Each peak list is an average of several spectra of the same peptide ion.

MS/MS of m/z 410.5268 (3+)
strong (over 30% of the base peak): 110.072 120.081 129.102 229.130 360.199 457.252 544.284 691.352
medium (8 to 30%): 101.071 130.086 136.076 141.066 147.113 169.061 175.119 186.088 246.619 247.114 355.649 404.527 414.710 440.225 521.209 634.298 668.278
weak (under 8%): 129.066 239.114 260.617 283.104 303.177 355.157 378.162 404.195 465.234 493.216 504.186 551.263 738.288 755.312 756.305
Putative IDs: {"QGN[Deamidated]THFSPGQR": "99%"}
Molecular formula: C51H76N18O18; Calculated monoisotopic mass: 1228.5585 Da; Explained intensity: 74%; Bonds covered: 10 of 10; Order not fixed by the main ion series: none
Identified fragments: 175.119 y1+ | 303.177 y2+ | 360.199 y3+ | 457.252 y4+ | 229.130 y4++ | 544.284 y5+ | 691.352 y6+ | 414.710 y7++ | 465.234 y8++ | 551.263 y10++ | 186.088 b2+ | 440.225 y4-NH3+ | 169.061 b2-NH3+ | 283.104 b3-H2O+ | 521.209 b5-H2O+ | 668.278 b6-H2O+ | 755.312 b7-H2O+ | 378.162 b7-H2O++ | 101.071 a1+ | 404.527 prec-H2O+++ | 239.114 int. TH | 110.072 imm H | 120.081 imm F | 756.305 b7-H2O+ isotope

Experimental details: Origin (species): Escherichia coli. The peptide ions were fragmented by HCD.